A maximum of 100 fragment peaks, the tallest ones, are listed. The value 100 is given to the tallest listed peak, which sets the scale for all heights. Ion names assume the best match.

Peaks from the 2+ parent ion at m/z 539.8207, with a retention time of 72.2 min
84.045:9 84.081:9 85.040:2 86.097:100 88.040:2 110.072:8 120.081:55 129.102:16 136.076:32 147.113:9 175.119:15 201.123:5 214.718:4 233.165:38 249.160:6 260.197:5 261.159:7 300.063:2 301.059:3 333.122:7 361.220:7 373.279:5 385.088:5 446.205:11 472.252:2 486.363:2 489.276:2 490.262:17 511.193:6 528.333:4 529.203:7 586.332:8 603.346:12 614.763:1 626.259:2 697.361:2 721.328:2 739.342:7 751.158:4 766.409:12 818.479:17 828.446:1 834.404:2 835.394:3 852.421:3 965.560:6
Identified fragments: 147.113 y1 +K, 260.197 y2 +L, 373.279 y3 +I, 486.363 y4 +L, 818.479 y7 +SNM, 965.560 y8 +F, 261.159 b2 +LF, 129.102 y1-H2O, 233.165 a2, 333.122 int. SNM, 446.205 int. SNML, 84.081 immonium K-NH3, 86.097 immonium L/I, 120.081 immonium F
Top candidate: LFSNMLILK
Posterior probability: 0.99
PTMs: none; Molecular formula: C51H87N11O12S; Error: +1.1 ppm; Cleavages seen: 6 of 8; Protein match: Zinc finger homeobox protein 2 (Zfhx2, Q2MHN3); Location: 1482-1490; Protein's organism: Mus musculus; Precursor neutral mass: 1077.627 Da; Stretches of unproven order: S3-M5
Apparently also in the isolation window: EFHDPLIYIESVR (3+, m/z 539.95): 175.119 y1, 361.220 y3, 490.262 y4, 529.203 b4, 603.346 y5, 626.259 b5, 739.342 b6, 766.409 y6, 852.421 b7

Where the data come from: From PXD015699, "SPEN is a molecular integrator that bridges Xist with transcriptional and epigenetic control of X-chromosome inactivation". The sample material stems from Mus musculus. The proteins had been digested by trypsin. The spectra come from Q Exactive HF-X, and fragmentation was by HCD.